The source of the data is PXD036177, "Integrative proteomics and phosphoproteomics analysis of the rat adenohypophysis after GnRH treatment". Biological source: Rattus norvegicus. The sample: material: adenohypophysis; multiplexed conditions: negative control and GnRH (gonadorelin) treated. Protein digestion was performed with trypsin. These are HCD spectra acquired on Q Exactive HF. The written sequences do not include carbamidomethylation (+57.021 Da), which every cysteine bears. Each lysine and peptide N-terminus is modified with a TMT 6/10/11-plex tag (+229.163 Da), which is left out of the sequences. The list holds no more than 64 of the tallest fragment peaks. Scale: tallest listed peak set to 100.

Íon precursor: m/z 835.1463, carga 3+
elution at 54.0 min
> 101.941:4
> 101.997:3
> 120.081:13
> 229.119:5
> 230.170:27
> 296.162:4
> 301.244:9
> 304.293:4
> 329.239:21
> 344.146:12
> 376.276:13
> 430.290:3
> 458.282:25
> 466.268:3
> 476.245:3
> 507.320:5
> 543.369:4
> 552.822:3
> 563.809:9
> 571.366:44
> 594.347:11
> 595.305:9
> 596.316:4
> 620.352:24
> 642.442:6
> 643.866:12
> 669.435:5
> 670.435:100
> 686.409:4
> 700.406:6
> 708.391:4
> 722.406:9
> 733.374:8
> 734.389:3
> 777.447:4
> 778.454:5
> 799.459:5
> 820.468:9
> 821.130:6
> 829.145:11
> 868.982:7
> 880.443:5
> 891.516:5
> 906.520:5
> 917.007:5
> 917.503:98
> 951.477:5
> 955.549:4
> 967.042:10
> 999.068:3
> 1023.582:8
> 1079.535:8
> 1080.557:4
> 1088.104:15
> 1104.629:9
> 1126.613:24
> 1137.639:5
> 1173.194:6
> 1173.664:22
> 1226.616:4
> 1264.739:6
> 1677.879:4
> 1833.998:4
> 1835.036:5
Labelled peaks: no assignments
Proposed sequence: unidentified